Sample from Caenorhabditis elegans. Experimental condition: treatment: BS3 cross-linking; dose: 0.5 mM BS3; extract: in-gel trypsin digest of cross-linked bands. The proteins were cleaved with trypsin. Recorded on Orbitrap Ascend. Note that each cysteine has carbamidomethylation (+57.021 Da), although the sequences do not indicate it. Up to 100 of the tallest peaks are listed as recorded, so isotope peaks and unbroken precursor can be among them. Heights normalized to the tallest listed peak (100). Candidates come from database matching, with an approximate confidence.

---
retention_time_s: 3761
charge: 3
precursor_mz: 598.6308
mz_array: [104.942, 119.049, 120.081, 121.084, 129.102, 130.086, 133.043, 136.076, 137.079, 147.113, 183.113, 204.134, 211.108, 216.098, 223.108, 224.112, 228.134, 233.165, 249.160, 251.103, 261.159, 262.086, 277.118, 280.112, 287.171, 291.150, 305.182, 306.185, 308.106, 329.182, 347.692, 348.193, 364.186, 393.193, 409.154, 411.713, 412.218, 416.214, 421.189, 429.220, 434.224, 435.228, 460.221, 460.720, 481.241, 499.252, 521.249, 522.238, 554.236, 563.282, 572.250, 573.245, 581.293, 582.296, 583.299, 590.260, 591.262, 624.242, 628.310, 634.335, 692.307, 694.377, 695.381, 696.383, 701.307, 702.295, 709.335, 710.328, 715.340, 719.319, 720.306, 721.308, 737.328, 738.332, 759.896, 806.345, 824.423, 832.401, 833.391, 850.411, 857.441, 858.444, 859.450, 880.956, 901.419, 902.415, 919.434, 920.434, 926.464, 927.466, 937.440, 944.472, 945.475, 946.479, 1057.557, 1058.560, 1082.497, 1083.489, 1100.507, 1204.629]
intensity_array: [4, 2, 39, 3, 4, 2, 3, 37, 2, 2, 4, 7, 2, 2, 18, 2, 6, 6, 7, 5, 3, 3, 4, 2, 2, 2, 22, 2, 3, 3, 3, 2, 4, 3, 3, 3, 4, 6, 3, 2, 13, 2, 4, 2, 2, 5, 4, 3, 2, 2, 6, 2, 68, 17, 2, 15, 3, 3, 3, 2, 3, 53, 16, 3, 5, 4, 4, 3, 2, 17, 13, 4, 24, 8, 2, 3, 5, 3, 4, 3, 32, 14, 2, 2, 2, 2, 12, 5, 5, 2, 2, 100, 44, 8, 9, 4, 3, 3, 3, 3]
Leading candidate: INTTCFISYIFETGK
ID confidence: 0.99
Could also be: nothing close
Mods: only the fixed ones; Error: -0.0 ppm; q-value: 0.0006; Taxon: Caenorhabditis elegans
Fragment matches:
imm(F)	120.081
imm(F) iso1	121.084
y1-H2O	129.102
y1-NH3	130.086
imm(C(cam))	133.043
imm(Y)	136.076
imm(Y) iso1	137.079
y1	147.113
y2	204.134
b2-NH3	211.108
int(NT)	216.098
int(SY-CO)	223.108
int(SY-CO) iso1	224.112
b2	228.134
int(FI-CO)	233.165
int(SY)	251.103
int(FI)	261.159
int(TC)	262.086
int(FE)	277.118
int(CF-CO)	280.112
y3-H2O	287.171
y5++	291.150
y3	305.182
y3 iso1	306.185
int(CF)	308.106
b3	329.182
y6++	347.692
int(FIS)	348.193
int(ISY)	364.186
int(TCF)	409.154
b4-H2O	412.218
y4-H2O	416.214
int(CFI)	421.189
y7++	429.220
y4	434.224
y4 iso1	435.228
int(TCFI)	522.238
y5-H2O	563.282
b5-H2O	572.250
y5	581.293
y5 iso1	582.296
y5 iso2	583.299
b5	590.260
b5 iso1	591.262
y6	694.377
y6 iso1	695.381
y6 iso2	696.383
a6	709.335
b6-H2O	719.319
b6-NH3	720.306
b6-NH3 iso1	721.308
b6	737.328
b6 iso1	738.332
b7-H2O	832.401
b7-NH3	833.391
b7	850.411
y7	857.441
y7 iso1	858.444
y7 iso2	859.450
b8-H2O	919.434
b8-H2O iso1	920.434
y8-H2O	926.464
y8-H2O iso1	927.466
b8	937.440
y8	944.472
y8 iso1	945.475
y8 iso2	946.479
y9	1057.557
y9 iso1	1058.560
b9-H2O	1082.497
b9-NH3	1083.489
b9	1100.507
y10	1204.629